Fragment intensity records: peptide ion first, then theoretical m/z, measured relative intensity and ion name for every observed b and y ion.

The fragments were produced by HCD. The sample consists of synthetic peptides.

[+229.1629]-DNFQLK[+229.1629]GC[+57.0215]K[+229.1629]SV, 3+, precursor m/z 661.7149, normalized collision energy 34
mass=205.118 | h=1 | ion=y2
mass=345.197 | h=100 | ion=b1
mass=459.240 | h=42 | ion=b2
mass=562.376 | h=17 | ion=y3
mass=568.847 | h=19 | ion=y6 2+
mass=602.858 | h=38 | ion=b6 2+
mass=606.308 | h=27 | ion=b3
mass=625.389 | h=18 | ion=y7 2+
mass=631.369 | h=17 | ion=b7 2+
mass=689.418 | h=14 | ion=y8 2+
mass=711.384 | h=10 | ion=b8 2+
mass=722.407 | h=11 | ion=y4
mass=734.367 | h=46 | ion=b4
mass=762.952 | h=12 | ion=y9 2+
mass=779.428 | h=50 | ion=y5
mass=819.974 | h=32 | ion=y10 2+
mass=847.451 | h=23 | ion=b5
mass=1136.686 | h=6 | ion=y6
mass=1204.709 | h=2 | ion=b6
mass=1249.770 | h=4 | ion=y7

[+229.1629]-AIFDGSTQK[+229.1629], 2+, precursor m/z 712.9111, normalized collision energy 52
mass=301.207 | h=100 | ion=b1
mass=376.276 | h=12 | ion=y1
mass=414.291 | h=19 | ion=b2
mass=504.334 | h=4 | ion=y2
mass=561.360 | h=3 | ion=b3
mass=605.382 | h=2 | ion=y3
mass=676.387 | h=7 | ion=b4
mass=733.408 | h=2 | ion=b5
mass=749.435 | h=2 | ion=y5
mass=820.440 | h=1 | ion=b6

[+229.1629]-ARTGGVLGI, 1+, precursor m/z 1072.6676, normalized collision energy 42
mass=189.123 | h=6 | ion=y2
mass=301.207 | h=100 | ion=b1
mass=302.207 | h=4 | ion=y3
mass=457.308 | h=45 | ion=b2
mass=458.297 | h=4 | ion=y5
mass=558.356 | h=4 | ion=b3
mass=615.378 | h=6 | ion=b4
mass=672.399 | h=15 | ion=b5
mass=771.467 | h=6 | ion=b6
mass=772.468 | h=11 | ion=y8
mass=884.552 | h=9 | ion=b7
mass=941.573 | h=11 | ion=b8

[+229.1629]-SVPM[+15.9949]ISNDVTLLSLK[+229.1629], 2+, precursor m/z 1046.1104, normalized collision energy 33
mass=317.202 | h=41 | ion=b1
mass=376.276 | h=38 | ion=y1
mass=416.271 | h=100 | ion=b2
mass=489.360 | h=12 | ion=y2
mass=576.392 | h=32 | ion=y3
mass=660.359 | h=10 | ion=b4
mass=689.476 | h=17 | ion=y4
mass=773.443 | h=7 | ion=b5
mass=802.560 | h=12 | ion=y5
mass=838.479 | h=6 | ion=y13 2+
mass=860.475 | h=3 | ion=b6
mass=903.608 | h=20 | ion=y6
mass=1002.676 | h=16 | ion=y7
mass=1089.545 | h=5 | ion=b8
mass=1117.703 | h=5 | ion=y8
mass=1231.746 | h=6 | ion=y9
mass=1318.778 | h=15 | ion=y10
mass=1402.745 | h=4 | ion=b11
mass=1431.862 | h=4 | ion=y11
mass=1675.950 | h=6 | ion=y13
mass=1775.019 | h=3 | ion=y14

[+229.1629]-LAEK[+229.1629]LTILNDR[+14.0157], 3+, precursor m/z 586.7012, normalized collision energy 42
mass=189.135 | h=100 | ion=y1
mass=304.162 | h=7 | ion=y2
mass=343.254 | h=23 | ion=b1
mass=414.291 | h=11 | ion=b2
mass=418.204 | h=4 | ion=y3
mass=450.800 | h=18 | ion=b4 2+
mass=507.342 | h=16 | ion=b5 2+
mass=531.289 | h=8 | ion=y4
mass=543.334 | h=14 | ion=b3
mass=557.865 | h=38 | ion=b6 2+
mass=608.385 | h=9 | ion=y8 2+
mass=614.407 | h=19 | ion=b7 2+
mass=644.373 | h=7 | ion=y5
mass=670.950 | h=6 | ion=b8 2+
mass=672.906 | h=5 | ion=y9 2+
mass=708.425 | h=18 | ion=y10 2+
mass=727.971 | h=5 | ion=b9 2+
mass=745.420 | h=11 | ion=y6
mass=785.484 | h=10 | ion=b10 2+
mass=858.504 | h=8 | ion=y7
mass=900.592 | h=1 | ion=b4
mass=1415.842 | h=2 | ion=y10

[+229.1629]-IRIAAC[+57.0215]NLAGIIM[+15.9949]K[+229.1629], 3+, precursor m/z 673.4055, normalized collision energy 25
mass=250.181 | h=2 | ion=b2 2+
mass=262.159 | h=2 | ion=y2 2+
mass=318.701 | h=31 | ion=y3 2+
mass=343.254 | h=2 | ion=b1
mass=375.243 | h=5 | ion=y4 2+
mass=376.276 | h=21 | ion=y1
mass=403.754 | h=11 | ion=y5 2+
mass=439.273 | h=7 | ion=y6 2+
mass=457.776 | h=3 | ion=b6 2+
mass=514.797 | h=23 | ion=b7 2+
mass=523.311 | h=52 | ion=y2
mass=571.339 | h=57 | ion=b8 2+
mass=606.858 | h=86 | ion=b9 2+
mass=612.439 | h=2 | ion=b3
mass=635.369 | h=68 | ion=b10 2+
mass=636.395 | h=77 | ion=y3
mass=691.911 | h=100 | ion=b11 2+
mass=748.453 | h=50 | ion=b12 2+
mass=806.501 | h=44 | ion=y5
mass=821.970 | h=12 | ion=b13 2+
mass=877.538 | h=26 | ion=y6
mass=914.544 | h=2 | ion=b6
mass=990.622 | h=2 | ion=y7
mass=1028.587 | h=7 | ion=b7
mass=1141.671 | h=7 | ion=b8
mass=1212.708 | h=14 | ion=b9
mass=1269.730 | h=10 | ion=b10
mass=1382.814 | h=7 | ion=b11

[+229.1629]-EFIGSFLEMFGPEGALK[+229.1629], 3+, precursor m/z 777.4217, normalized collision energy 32
mass=359.213 | h=7 | ion=b1
mass=376.276 | h=78 | ion=y1
mass=422.260 | h=85 | ion=y6 2+
mass=450.771 | h=24 | ion=y7 2+
mass=489.360 | h=85 | ion=y2
mass=506.281 | h=11 | ion=b2
mass=524.305 | h=5 | ion=y8 2+
mass=560.397 | h=29 | ion=y3
mass=617.418 | h=86 | ion=y4
mass=619.365 | h=25 | ion=b3
mass=676.387 | h=8 | ion=b4
mass=746.461 | h=25 | ion=y5
mass=763.419 | h=31 | ion=b5
mass=843.514 | h=95 | ion=y6
mass=900.535 | h=100 | ion=y7
mass=910.487 | h=88 | ion=b6
mass=1023.571 | h=35 | ion=b7
mass=1047.604 | h=37 | ion=y8
mass=1152.614 | h=89 | ion=b8
mass=1178.644 | h=9 | ion=y9
mass=1283.654 | h=51 | ion=b9
mass=1430.723 | h=26 | ion=b10
mass=1487.744 | h=37 | ion=b11

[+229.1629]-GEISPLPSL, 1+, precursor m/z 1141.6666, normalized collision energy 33
mass=219.134 | h=2 | ion=y2
mass=287.192 | h=5 | ion=b1
mass=316.187 | h=45 | ion=y3
mass=416.234 | h=56 | ion=b2
mass=429.271 | h=3 | ion=y4
mass=526.324 | h=6 | ion=y5
mass=529.318 | h=52 | ion=b3
mass=613.356 | h=4 | ion=y6
mass=616.350 | h=100 | ion=b4
mass=713.403 | h=13 | ion=b5
mass=826.487 | h=74 | ion=b6
mass=923.540 | h=1 | ion=b7
mass=1010.572 | h=5 | ion=b8

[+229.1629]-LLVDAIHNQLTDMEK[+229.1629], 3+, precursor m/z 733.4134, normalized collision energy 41
mass=343.254 | h=27 | ion=b1
mass=376.276 | h=47 | ion=y1
mass=456.338 | h=28 | ion=b2
mass=496.311 | h=17 | ion=b7 2+
mass=505.318 | h=15 | ion=y2
mass=553.332 | h=17 | ion=b8 2+
mass=555.407 | h=16 | ion=b3
mass=617.361 | h=3 | ion=b9 2+
mass=636.359 | h=28 | ion=y3
mass=670.434 | h=100 | ion=b4
mass=741.471 | h=96 | ion=b5
mass=751.386 | h=17 | ion=y4
mass=852.433 | h=31 | ion=y5
mass=854.555 | h=59 | ion=b6
mass=965.518 | h=11 | ion=y6
mass=991.614 | h=3 | ion=b7
mass=1093.576 | h=5 | ion=y7
mass=1207.619 | h=5 | ion=y8

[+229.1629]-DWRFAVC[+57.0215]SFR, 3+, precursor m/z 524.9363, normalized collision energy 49
mass=175.119 | h=62 | ion=y1
mass=322.187 | h=9 | ion=y2
mass=344.192 | h=24 | ion=b3 2+
mass=345.197 | h=100 | ion=b1
mass=409.219 | h=14 | ion=y3
mass=417.727 | h=7 | ion=b4 2+
mass=453.245 | h=18 | ion=b5 2+
mass=502.779 | h=5 | ion=b6 2+
mass=531.276 | h=16 | ion=b2
mass=569.250 | h=19 | ion=y4
mass=582.795 | h=2 | ion=b7 2+
mass=614.806 | h=6 | ion=y9 2+
mass=668.318 | h=11 | ion=y5
mass=739.356 | h=13 | ion=y6
mass=886.424 | h=14 | ion=y7

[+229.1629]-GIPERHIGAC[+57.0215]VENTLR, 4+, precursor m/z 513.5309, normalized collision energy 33
mass=175.119 | h=21 | ion=y1
mass=288.203 | h=10 | ion=y2
mass=307.182 | h=2 | ion=b6 3+
mass=344.877 | h=2 | ion=b7 3+
mass=363.884 | h=24 | ion=b8 3+
mass=366.206 | h=1 | ion=y6 2+
mass=387.563 | h=16 | ion=b9 3+
mass=389.251 | h=18 | ion=y3
mass=391.740 | h=6 | ion=b5 2+
mass=400.276 | h=8 | ion=b2
mass=440.906 | h=34 | ion=b10 3+
mass=446.221 | h=2 | ion=y7 2+
mass=460.269 | h=40 | ion=b6 2+
mass=473.929 | h=2 | ion=b11 3+
mass=503.294 | h=79 | ion=y4
mass=516.811 | h=15 | ion=b7 2+
mass=516.943 | h=4 | ion=b12 3+
mass=545.322 | h=33 | ion=b8 2+
mass=554.958 | h=2 | ion=b13 3+
mass=580.841 | h=100 | ion=b9 2+
mass=626.371 | h=5 | ion=b4
mass=632.336 | h=86 | ion=y5
mass=635.322 | h=1 | ion=y11 2+
mass=660.856 | h=85 | ion=b10 2+
mass=710.390 | h=17 | ion=b11 2+
mass=731.405 | h=25 | ion=y6
mass=774.911 | h=9 | ion=b12 2+
mass=782.472 | h=1 | ion=b5
mass=831.933 | h=1 | ion=b13 2+
mass=891.435 | h=4 | ion=y7

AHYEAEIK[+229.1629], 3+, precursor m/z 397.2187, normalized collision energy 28
mass=209.103 | h=12 | ion=b2
mass=245.184 | h=6 | ion=y2 2+
mass=372.167 | h=9 | ion=b3
mass=376.276 | h=100 | ion=y1
mass=489.360 | h=29 | ion=y2
mass=501.209 | h=15 | ion=b4
mass=572.246 | h=21 | ion=b5
mass=618.402 | h=2 | ion=y3
mass=701.289 | h=25 | ion=b6

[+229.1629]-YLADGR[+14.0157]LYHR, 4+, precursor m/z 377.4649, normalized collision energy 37
mass=156.593 | h=1 | ion=y2 2+
mass=175.119 | h=42 | ion=y1
mass=272.493 | h=2 | ion=y6 3+
mass=312.178 | h=11 | ion=y2
mass=393.234 | h=100 | ion=b1
mass=408.235 | h=34 | ion=y6 2+
mass=460.264 | h=1 | ion=b6 2+
mass=465.749 | h=18 | ion=y7 2+
mass=475.241 | h=11 | ion=y3
mass=501.267 | h=9 | ion=y8 2+
mass=506.318 | h=20 | ion=b2
mass=577.355 | h=1 | ion=b3
mass=588.325 | h=10 | ion=y4
mass=692.382 | h=1 | ion=b4